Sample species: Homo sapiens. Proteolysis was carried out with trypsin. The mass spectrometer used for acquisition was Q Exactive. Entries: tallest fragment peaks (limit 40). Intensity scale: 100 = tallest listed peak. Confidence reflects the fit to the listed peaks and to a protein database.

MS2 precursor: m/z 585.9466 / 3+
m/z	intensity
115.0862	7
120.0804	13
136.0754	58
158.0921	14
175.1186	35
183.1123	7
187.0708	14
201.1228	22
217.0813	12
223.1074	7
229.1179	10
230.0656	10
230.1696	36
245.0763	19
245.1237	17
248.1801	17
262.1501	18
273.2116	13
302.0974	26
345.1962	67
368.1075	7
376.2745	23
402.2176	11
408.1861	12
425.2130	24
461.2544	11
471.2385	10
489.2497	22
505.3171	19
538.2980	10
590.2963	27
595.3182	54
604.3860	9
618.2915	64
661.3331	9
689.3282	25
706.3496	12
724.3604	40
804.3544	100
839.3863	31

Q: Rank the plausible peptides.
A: (tmt)-N(deam)GSEADIDEGLYSR
Chance of being right: 0.99

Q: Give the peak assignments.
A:
136.0754: immonium Y
158.0921: y1-NH3
175.1186: y1
187.0708: int(AD)
201.1228: int(DI-CO)
217.0813: int(SE)
229.1179: int(DI)
230.1696: whole tag
245.0763: int(DE)
245.1237: y2-NH3
262.1501: y2
302.0974: int(DEG)
345.1962: b1
402.2176: b2
408.1861: y3-NH3
425.2130: y3
461.2544: a3
471.2385: b3-H2O
489.2497: b3
538.2980: y4
590.2963: a4
595.3182: y5
618.2915: b4
661.3331: a5
689.3282: b5
706.3496: y6-H2O
724.3604: y6
804.3544: b6
839.3863: y7

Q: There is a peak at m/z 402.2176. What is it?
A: The peak at m/z 402.2176 is assigned to b2, which represents the first 2 residues (NG), charge 1+.